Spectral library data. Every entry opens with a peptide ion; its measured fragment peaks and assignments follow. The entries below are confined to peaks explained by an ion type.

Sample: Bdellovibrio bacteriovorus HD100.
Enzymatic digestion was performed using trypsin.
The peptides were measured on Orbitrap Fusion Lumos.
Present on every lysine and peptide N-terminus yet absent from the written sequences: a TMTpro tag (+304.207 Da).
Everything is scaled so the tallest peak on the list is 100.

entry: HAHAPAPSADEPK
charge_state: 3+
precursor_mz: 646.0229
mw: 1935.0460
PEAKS
325.688 | 46 <b3++>
361.206 | 52 <b4++>
442.272 | 30 <b1>
445.252 | 23 <b6++>
451.318 | 12 <y1>
513.309 | 40 <b2>
524.285 | 18 <y7++>
528.288 | 11 <b8-H2O++>
548.372 | 100 <y2>
650.368 | 51 <b3>
660.382 | 44 <y3-NH3>
721.407 | 23 <b4>
792.439 | 16 <y4>
889.491 | 25 <b6>
1047.566 | 14 <y7>
Probability correct: 99%

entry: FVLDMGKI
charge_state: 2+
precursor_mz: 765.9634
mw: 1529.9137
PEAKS
305.214 | 43 <cleaved tag>
424.286 | 22 <a1>
452.281 | 90 <b1>
551.350 | 88 <b2>
621.423 | 64 <y3>
664.431 | 38 <b3>
700.414 | 18 <b7++>
752.461 | 63 <y4>
779.458 | 100 <b4>
867.491 | 46 <y5>
910.499 | 27 <b5>
967.517 | 27 <b6>
980.575 | 37 <y6>
1079.640 | 27 <y7>
Probability correct: 99%